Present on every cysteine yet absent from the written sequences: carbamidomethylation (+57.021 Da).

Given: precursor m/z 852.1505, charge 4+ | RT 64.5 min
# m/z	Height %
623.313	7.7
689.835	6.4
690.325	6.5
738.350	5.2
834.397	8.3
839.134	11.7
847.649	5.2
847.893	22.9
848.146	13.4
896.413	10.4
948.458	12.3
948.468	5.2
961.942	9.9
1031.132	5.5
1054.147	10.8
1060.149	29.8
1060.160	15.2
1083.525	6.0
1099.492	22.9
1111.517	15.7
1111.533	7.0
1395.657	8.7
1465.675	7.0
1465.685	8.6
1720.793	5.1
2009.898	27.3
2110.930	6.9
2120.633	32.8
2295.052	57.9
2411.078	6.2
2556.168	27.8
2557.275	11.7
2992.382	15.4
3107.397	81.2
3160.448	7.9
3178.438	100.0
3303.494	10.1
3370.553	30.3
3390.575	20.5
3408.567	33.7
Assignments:
mz,ion
623.313,y5
738.350,y6 +D
896.413,y8 +GT
1720.793,y16
961.942,y18^2 +TT
2009.898,y19 +S
2110.930,y20 +T
1099.492,y21^2 +S
2295.052,y22 +P
2992.382,y27
3107.397,y28 +D
3178.438,y29 +A
1060.149,y29^3
948.458,b8
1111.517,b9 +Y
2411.078,b22
3160.448,y29-18
689.835,b12-18^2
690.325,b12-17^2
1465.675,b13-18
834.397,b15-18^2
1083.525,a9
847.649,precursor-18^4
847.893,precursor-17^4
848.146,precursor-17^4+i
Putative IDs:
1) NLADFMKQYPSTSTTVEGHTDSVGTDAYNQK - fairly high, 90%
Molecular formula: C145H221N39O54S
Calculated mass: 3404.5467 Da
Share of listed intensity explained: 68%
Stretches of unproven order: N1-L2, F5-Q8, V16-S22, G24-T25, A27-K31

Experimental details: Protein cleavage by trypsin. The data come from timsTOF HT.